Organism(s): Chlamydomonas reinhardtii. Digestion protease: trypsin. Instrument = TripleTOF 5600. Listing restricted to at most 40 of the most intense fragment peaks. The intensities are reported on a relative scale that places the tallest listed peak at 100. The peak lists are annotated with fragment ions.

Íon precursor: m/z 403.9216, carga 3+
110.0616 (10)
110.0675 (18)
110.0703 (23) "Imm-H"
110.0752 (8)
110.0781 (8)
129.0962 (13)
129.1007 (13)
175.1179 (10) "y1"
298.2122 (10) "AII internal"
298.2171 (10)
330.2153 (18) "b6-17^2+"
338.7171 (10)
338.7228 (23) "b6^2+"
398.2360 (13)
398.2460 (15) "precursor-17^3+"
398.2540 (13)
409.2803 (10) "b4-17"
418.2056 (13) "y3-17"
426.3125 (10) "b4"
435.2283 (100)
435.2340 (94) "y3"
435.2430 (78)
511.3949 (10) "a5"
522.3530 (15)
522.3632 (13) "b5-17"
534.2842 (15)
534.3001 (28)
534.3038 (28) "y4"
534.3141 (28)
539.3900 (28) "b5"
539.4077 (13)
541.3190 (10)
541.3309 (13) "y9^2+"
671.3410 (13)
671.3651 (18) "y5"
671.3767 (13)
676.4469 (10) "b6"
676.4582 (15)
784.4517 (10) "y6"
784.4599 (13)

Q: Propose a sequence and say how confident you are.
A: KAIIIHVPYR (prob. 0.99)

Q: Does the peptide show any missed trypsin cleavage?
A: The chain stayed uncut after K1, which makes 1.

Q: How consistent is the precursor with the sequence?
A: Referenced to the computed m/z of 403.9204, the error is +3.0 ppm.